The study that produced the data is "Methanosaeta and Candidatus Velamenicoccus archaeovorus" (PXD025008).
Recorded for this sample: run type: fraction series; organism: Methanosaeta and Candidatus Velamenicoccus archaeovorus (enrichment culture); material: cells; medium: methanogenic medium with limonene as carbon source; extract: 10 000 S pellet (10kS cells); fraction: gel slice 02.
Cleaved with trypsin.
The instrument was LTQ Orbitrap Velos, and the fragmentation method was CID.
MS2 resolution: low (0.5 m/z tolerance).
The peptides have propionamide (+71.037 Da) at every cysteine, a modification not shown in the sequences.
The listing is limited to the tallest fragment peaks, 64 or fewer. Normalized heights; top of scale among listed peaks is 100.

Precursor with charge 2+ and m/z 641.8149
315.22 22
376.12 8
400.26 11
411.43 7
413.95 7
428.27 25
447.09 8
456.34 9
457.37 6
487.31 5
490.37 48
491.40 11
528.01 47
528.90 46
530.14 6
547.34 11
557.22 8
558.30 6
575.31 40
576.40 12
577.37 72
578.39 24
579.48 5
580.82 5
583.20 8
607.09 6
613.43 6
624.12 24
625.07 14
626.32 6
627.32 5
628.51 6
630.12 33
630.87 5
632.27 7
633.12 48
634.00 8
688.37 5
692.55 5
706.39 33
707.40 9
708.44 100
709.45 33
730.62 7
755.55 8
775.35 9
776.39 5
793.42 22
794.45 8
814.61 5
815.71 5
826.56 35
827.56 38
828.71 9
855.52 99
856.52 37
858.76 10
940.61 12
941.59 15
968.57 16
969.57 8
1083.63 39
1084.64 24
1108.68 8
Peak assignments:
| m/z | ion |
|---|---|
| 490.37 | y4 |
| 577.37 | y5 |
| 708.44 | y6 |
| 855.52 | y7 |
| 968.57 | y8 |
| 1083.63 | y9 |
| 315.22 | b3 |
| 428.27 | b4 |
| 575.31 | b5 |
| 706.39 | b6 |
| 793.42 | b7 |
| 1108.68 | b10 |
| 688.37 | b6-H2O |
| 775.35 | b7-H2O |
| 400.26 | a4 |
| 547.34 | a5 |
| 633.12 | precursor-H2O^2+ |
| 491.40 | y4 iso1 |
| 576.40 | b5 iso1 |
| 578.39 | y5 iso1 |
| 707.40 | b6 iso1 |
| 709.45 | y6 iso1 |
| 794.45 | b7 iso1 |
| 856.52 | y7 iso1 |
| 969.57 | y8 iso1 |
| 1084.64 | y9 iso1 |
Proposed peptide: AQDLFMSPAFR [99%]
Mass error: -1.8 ppm; Backbone bonds with an ion: 7 of 10; Neutral mass: 1281.615 Da; Order not fixed by the main ion series: A1-Q2, P8-F10